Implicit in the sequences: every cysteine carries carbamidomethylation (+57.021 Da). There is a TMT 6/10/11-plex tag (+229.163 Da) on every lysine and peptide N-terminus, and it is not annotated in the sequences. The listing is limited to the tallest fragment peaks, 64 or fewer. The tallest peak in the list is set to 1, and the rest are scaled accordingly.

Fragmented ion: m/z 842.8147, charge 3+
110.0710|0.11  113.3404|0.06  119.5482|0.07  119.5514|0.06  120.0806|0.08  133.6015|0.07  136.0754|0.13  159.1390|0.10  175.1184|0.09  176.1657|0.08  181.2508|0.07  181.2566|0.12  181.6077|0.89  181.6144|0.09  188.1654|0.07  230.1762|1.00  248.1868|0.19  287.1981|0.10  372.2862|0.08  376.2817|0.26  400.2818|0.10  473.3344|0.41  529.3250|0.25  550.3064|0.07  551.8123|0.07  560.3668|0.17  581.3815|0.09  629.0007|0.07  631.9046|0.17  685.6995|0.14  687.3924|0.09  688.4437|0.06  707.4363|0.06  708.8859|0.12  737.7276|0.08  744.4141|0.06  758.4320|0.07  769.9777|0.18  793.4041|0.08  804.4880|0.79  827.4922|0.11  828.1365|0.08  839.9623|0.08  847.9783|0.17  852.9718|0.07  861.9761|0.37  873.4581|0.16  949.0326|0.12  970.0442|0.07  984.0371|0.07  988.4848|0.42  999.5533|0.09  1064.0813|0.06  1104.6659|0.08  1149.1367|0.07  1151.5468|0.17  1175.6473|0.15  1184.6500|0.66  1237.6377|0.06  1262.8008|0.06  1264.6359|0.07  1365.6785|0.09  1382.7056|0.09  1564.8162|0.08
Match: GLETGADDYITKPFSPK
Confidence: 99%
Molecular formula: C107[13C]12H187N22[15N]3O34 | Precursor mass error: +9.4 ppm | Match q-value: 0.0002 | Observed mass: 2525.422 Da
Explained peaks: 120.0806 imm(F) | 136.0754 imm(Y) | 287.1981 b1 | 372.2862 a2 | 376.2817 y1 | 400.2818 b2 | 473.3344 y2 | 529.3250 b3 | 560.3668 y3 | 581.3815 y6^2 | 631.9046 y7^2 | 687.3924 b5 | 688.4437 y8^2 | 707.4363 y4 | 758.4320 b6 | 769.9777 y9^2 | 804.4880 y5 | 827.4922 y10^2 | 852.9718 b12-18^2 | 861.9761 b12^2 | 873.4581 b7 | 949.0326 y13^2 | 984.0371 b14^2 | 988.4848 b8 | 999.5533 y14^2 | 1064.0813 y15^2 | 1151.5468 b9 | 1262.8008 y7 | 1264.6359 b10 | 1365.6785 b11

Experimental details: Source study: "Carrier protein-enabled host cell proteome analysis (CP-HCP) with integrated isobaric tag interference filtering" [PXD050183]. In terms of species, the sample is from Escherichia coli. Sample conditions: strain: DH5-alpha; material: cell lysate digest; medium: LB broth. Protease: trypsin. Measured on Orbitrap Fusion (HCD).